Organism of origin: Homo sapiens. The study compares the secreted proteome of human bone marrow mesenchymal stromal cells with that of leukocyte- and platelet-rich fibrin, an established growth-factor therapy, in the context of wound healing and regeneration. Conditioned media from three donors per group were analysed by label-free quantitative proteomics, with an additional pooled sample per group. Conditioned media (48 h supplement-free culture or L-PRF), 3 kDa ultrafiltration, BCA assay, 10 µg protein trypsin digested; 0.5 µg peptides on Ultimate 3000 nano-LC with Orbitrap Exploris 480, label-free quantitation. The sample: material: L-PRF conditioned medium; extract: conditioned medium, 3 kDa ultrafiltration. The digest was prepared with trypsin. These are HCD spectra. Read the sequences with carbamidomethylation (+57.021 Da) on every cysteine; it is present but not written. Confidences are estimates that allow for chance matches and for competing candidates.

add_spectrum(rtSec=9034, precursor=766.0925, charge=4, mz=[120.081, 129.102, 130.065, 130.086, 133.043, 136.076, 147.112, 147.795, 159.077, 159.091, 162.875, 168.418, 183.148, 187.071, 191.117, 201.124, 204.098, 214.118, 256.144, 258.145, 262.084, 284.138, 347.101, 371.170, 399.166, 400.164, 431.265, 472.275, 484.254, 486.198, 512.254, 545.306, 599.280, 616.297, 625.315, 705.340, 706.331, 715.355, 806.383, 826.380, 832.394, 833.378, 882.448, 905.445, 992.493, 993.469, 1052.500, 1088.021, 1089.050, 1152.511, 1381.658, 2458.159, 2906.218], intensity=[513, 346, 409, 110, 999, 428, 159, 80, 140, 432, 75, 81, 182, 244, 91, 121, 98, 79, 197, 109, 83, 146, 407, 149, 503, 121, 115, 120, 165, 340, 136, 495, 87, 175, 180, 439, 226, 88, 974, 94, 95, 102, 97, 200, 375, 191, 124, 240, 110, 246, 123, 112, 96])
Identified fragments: 129.102 [y1-H2O], 130.086 [y1-NH3], 133.043 [immonium C(cam)], 147.112 [y1], 159.077 [a2], 159.091 [immonium W], 187.071 [b2], 214.118 [GGV internal], 258.145 [y2-NH3], 347.101 [b3], 371.170 [PWS internal], 399.166 [PWD internal], 431.265 [y4], 486.198 [SPWD internal], 512.254 [PWDI internal], 545.306 [y6], 705.340 [y7], 806.383 [y8], 832.394 [y15^2+], 905.445 [y9], 992.493 [y10], 1152.511 [y11]
ID: DACPINGGWGPWSPWDICSVTCGGGVQK
Probability correct: 90%
Modifications: only the fixed ones
Molecular formula: C133H193N37O41S3
Theoretical neutral mass: 3060.3317 Da
Share of listed intensity explained: 59%
Bonds covered: 11 of 27
Taxon: Homo sapiens
Neutral mass: 3060.341 Da
Residues whose order the peaks leave open: D1-A2, P4-S13, P14-I17, G25-Q27